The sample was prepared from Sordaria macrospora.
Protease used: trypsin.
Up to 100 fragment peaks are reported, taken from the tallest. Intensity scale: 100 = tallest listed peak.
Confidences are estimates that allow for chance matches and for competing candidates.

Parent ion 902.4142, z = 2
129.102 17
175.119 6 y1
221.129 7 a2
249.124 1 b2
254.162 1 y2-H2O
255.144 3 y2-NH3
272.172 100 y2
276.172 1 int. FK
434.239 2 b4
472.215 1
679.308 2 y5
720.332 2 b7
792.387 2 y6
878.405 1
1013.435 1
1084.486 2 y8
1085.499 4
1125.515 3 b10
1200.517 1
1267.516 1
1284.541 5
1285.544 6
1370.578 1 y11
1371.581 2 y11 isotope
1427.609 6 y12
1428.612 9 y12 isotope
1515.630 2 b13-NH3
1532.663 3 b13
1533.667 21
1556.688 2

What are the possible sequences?
TFKGGNDYEIYEDPR
Estimated probability: 99%

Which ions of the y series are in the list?
y1, y2, y5, y6, y8, y11 and y12.